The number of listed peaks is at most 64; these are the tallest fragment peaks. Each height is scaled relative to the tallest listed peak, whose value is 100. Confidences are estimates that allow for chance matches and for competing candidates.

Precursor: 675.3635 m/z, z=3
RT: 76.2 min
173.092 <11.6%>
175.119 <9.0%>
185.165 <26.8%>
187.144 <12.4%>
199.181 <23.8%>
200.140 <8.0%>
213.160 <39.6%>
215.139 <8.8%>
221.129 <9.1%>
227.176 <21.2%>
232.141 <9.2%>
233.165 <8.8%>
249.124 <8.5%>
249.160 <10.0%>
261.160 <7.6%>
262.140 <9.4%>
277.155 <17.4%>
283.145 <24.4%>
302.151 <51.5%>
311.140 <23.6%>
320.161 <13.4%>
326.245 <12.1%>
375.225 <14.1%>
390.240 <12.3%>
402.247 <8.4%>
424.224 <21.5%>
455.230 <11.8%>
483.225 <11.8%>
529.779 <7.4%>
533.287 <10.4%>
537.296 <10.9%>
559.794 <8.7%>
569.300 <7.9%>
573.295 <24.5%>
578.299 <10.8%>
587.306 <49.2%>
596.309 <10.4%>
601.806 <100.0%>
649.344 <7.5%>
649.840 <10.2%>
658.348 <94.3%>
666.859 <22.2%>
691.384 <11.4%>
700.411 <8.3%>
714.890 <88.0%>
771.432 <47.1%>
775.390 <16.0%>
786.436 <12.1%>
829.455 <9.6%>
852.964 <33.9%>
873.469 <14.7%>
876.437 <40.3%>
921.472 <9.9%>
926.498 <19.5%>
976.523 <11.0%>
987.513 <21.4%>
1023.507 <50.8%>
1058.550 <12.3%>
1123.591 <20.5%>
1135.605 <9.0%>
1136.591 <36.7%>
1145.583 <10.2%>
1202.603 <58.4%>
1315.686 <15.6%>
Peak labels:
m/z 173.092: b2+
m/z 199.181: LL-CO internal
m/z 200.140: AK internal
m/z 221.129: TF-CO internal
m/z 227.176: LL internal
m/z 249.124: TF internal
m/z 249.160: YL-CO internal
m/z 262.140: y2+
m/z 277.155: YL internal
m/z 283.145: FY-CO internal
m/z 302.151: b3-H2O+
m/z 311.140: FY internal
m/z 320.161: b3+
m/z 375.225: y3+
m/z 390.240: YLL internal
m/z 424.224: FYL internal
m/z 455.230: a4+
m/z 483.225: b4+
m/z 529.779: y10++
m/z 569.300: y5-H2O+
m/z 573.295: y11++
m/z 578.299: b5-H2O+
m/z 587.306: y5+
m/z 596.309: b5+
m/z 601.806: y12++
m/z 649.344: y13-H2O++
m/z 649.840: y13-NH3++
m/z 658.348: y13++
m/z 691.384: b6-H2O+
m/z 714.890: y14++
m/z 771.432: y15++
m/z 786.436: y7+
m/z 852.964: y16++
m/z 873.469: y8+
m/z 926.498: y17++
m/z 987.513: y9+
m/z 1058.550: y10+
m/z 1145.583: y11+
m/z 1202.603: y12+
m/z 1315.686: y13+
Ranking:
1. ATFYLLIGSANSAKPDLDK | 0.99
Formula: C92H146N22O29; Precursor error: +3.0 ppm; Explained intensity: 70%; Bond coverage: 14 of 18; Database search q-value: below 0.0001; Order taken from the database: A1-T2, A13-K14, P15-D16, D18-K19

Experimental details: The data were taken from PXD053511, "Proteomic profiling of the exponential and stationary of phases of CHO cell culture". Sample source (organism): Cricetulus griseus. Experimental condition: strain: CHO-K1GS (non-antibody producing); material: cell pellet; medium: CD FortiCHO with 4 mM L-glutamine; treatment: cycloheximide before harvest; dose: 100 µg/ml for 5 min; time: 96 h (exponential phase). enzyme=trypsin. Peptides were fragmented with HCD and the spectra were recorded on Orbitrap Eclipse.